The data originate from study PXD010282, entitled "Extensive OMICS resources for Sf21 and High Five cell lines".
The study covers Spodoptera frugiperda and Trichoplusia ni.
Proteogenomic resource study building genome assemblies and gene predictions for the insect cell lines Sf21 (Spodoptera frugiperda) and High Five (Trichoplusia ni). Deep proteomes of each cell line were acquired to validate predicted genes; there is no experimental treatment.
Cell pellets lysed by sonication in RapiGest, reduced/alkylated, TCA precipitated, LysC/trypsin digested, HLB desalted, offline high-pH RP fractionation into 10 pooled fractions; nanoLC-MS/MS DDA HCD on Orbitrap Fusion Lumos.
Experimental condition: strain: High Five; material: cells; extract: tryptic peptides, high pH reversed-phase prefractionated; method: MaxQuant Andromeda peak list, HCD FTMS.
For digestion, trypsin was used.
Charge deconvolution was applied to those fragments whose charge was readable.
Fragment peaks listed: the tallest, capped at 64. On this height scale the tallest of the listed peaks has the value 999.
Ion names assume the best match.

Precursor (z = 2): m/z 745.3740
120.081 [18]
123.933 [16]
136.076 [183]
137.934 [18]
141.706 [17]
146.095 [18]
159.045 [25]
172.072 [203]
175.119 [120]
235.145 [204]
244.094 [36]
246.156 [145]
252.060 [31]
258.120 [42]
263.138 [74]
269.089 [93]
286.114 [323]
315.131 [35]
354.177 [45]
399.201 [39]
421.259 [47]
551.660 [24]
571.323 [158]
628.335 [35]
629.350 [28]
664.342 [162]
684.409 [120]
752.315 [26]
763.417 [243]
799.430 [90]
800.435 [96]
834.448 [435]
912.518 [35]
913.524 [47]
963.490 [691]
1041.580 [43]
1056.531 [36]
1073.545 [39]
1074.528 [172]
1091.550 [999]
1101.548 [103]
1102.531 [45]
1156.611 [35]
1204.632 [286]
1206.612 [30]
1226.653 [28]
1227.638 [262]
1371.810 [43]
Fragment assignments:
m/z 120.081: F immonium
m/z 172.072: b2+
m/z 175.119: y1+
m/z 244.094: internal-NE
m/z 258.120: a3+
m/z 269.089: b3-NH3+
m/z 286.114: b3+
m/z 399.201: b4+
m/z 421.259: y3+
m/z 664.342: y5+
m/z 763.417: y6+
m/z 834.448: y7+
m/z 963.490: y8+
m/z 1073.545: y9-H2O+
m/z 1074.528: y9-NH3+
m/z 1091.550: y9+
m/z 1204.632: y10+
Match: NGNIQEAVNEFVR - 0.99
Molecular formula: C63H100N20O22
Monoisotopic mass: 1488.7321 Da
Explained intensity: 65%
From protein: Leucine-rich PPR motif-containing protein, mitochondrial-like (LOC113501818, A0A7E5WDZ9)
Species: Trichoplusia ni
Measured neutral mass: 1488.733 Da
Stretches of unproven order: N1-G2, N9-E10, F11-V12